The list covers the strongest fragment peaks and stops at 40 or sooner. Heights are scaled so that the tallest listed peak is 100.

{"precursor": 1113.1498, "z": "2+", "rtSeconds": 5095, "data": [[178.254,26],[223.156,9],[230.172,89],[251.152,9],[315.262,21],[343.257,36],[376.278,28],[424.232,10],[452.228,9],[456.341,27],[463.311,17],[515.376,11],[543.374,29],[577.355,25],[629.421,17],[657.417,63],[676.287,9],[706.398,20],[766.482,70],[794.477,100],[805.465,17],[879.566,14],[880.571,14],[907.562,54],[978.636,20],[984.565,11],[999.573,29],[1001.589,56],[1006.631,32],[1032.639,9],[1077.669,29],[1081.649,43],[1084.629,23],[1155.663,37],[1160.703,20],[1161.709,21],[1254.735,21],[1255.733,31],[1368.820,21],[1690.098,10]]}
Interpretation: [TMT6plex]-LLSNHIVAM[Oxidation]PVVENSK[TMT6plex]
Conf.: 0.99
Modified residues: a TMT 6/10/11-plex tag on the N-terminus, oxidation on M9 and a TMT 6/10/11-plex tag on K16 | Calculated mass: 2224.2655 Da | Precursor mass error: +8.8 ppm | Matched intensity: 86% | Source protein: Putative signal transduction protein with CBS domains (Dhaf_2578, B8FV96) | Position in protein: 92-107 | Measured neutral mass: 2224.285 Da
Marked peaks: 223.156 is internal-HI-CO, 230.172 is tag ion, 251.152 is internal-HI, 315.262 is a1, 343.257 is b1, 376.278 is y1, 452.228 is internal-LSNH, 456.341 is b2, 463.311 is y2, 515.376 is a3, 543.374 is b3, 577.355 is y3, 629.421 is a4, 657.417 is b4, 706.398 is y4, 766.482 is a5, 794.477 is b5, 805.465 is y5, 879.566 is a6, 880.571 is a6 iso1, 907.562 is b6, 978.636 is a7, 984.565 is y7-NH3, 1001.589 is y7, 1006.631 is b7, 1077.669 is b8, 1084.629 is y8-CH4SO, 1155.663 is y9-CH4SO, 1160.703 is b9-CH4SO, 1161.709 is b9-CH4SO iso1, 1254.735 is y10-CH4SO, 1255.733 is y10-CH4SO iso1

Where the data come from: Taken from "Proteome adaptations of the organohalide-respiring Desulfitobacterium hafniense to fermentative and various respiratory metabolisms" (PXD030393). The sample under study is from Desulfitobacterium hafniense DCB-2. Sample details: strain: DCB-2; material: cells; extract: OFF-Gel peptide fraction; fraction: 09. Digestion enzyme: trypsin. Setup: Orbitrap Fusion Lumos, HCD.